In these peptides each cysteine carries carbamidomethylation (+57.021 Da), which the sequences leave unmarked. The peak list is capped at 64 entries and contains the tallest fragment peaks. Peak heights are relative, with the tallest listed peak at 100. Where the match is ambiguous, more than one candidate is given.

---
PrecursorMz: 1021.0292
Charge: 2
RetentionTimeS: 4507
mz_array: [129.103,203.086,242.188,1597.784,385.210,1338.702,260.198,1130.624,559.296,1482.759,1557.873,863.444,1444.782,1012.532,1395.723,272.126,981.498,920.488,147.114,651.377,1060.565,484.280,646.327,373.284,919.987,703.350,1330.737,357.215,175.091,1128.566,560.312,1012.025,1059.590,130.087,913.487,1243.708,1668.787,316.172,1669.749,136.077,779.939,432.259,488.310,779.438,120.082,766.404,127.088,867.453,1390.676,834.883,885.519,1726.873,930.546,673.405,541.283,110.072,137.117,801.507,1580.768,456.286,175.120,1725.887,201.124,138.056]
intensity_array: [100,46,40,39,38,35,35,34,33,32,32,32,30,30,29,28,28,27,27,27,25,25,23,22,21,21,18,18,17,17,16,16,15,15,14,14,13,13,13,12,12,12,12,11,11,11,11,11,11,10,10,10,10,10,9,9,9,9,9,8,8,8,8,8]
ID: AMLKDSGPLFNTDYDILK
Confidence in the match: 99%
PTMs: none; Molecular formula: C92H145N21O29S; Calculated mass: 2040.0238 Da; Precursor mass error: +9.8 ppm; Matched intensity: 68%; Backbone bonds with an ion: 15 of 17; Measured neutral mass: 2040.044 Da
Peaks accounted for:
120.082: imm F
129.103: y1-H2O
130.087: y1-NH3
136.077: imm Y
147.114: y1
175.091: a2
203.086: b2
242.188: y2-H2O
260.198: y2
316.172: b3
357.215: int. LKD
373.284: y3
488.310: y4
541.283: b5-H2O
559.296: b5
646.327: b6
651.377: y5
703.350: b7
766.404: y6
834.883: b15++
863.444: y15++
867.453: y7
913.487: b9
919.987: y16++
920.488: y16++ isotope
981.498: y8
1012.025: precursor-H2O++
1012.532: precursor-H2O++ isotope
1060.565: b10
1128.566: y9
1338.702: y11
1390.676: b13
1395.723: y12
1482.759: y13
1580.768: y14-NH3
1597.784: y14
1725.887: y15

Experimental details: Organism(s): Homo sapiens. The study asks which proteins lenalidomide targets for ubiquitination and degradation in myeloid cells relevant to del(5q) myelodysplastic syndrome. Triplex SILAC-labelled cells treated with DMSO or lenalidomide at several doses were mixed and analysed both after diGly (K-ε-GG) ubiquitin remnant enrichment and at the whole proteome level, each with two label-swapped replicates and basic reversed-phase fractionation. enzyme=trypsin. Method used for fragmentation: HCD.